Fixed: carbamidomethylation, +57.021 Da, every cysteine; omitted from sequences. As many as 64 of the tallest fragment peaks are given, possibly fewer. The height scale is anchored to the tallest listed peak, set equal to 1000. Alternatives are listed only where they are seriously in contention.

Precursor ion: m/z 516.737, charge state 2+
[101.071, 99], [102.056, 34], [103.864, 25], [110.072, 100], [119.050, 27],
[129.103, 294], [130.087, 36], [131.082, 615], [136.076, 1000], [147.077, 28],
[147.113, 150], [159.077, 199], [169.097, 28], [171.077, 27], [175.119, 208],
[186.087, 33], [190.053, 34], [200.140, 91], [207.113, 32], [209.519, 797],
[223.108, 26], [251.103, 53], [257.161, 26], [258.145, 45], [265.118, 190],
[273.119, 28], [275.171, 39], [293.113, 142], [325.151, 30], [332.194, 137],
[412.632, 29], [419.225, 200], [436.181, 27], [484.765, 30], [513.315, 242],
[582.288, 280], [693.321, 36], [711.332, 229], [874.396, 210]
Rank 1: SAYEYSGQK
Confidence: secure, 99%
Runners-up: nothing close
Chemical formula: C45H65N11O17
Monoisotopic mass: 1031.4560 Da
Share of listed intensity explained: 70%
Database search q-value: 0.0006
Peak labels:
[101.071, 99] = Imm-Q, [102.056, 34] = Imm-E, [103.864, 25] = none, [110.072, 100] = none, [119.050, 27] = none,
[129.103, 294] = y_1-H2O, [130.087, 36] = y_1-NH3, [131.082, 615] = a_2, [136.076, 1000] = Imm-Y, [147.077, 28] = none,
[147.113, 150] = y_1, [159.077, 199] = b_2, [169.097, 28] = none, [171.077, 27] = none, [175.119, 208] = none,
[186.087, 33] = int. GQ, [190.053, 34] = none, [200.140, 91] = none, [207.113, 32] = none, [209.519, 797] = none,
[223.108, 26] = int. YS-CO, [251.103, 53] = int. YS, [257.161, 26] = y_2-H2O, [258.145, 45] = y_2-NH3, [265.118, 190] = int. YE-CO,
[273.119, 28] = int. SGQ, [275.171, 39] = y_2, [293.113, 142] = int. YE, [325.151, 30] = none, [332.194, 137] = y_3,
[412.632, 29] = none, [419.225, 200] = y_4, [436.181, 27] = int. YSGQ, [484.765, 30] = none, [513.315, 242] = none,
[582.288, 280] = y_5, [693.321, 36] = y_6-H2O, [711.332, 229] = y_6, [874.396, 210] = y_7

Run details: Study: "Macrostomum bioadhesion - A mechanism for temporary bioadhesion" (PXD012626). Organism(s): Macrostomum lignano. Sample conditions: strain: DV1; material: tail tissue; extract: deglycosylated. Digestion of the proteins employed trypsin. Acquired on Q Exactive with HCD.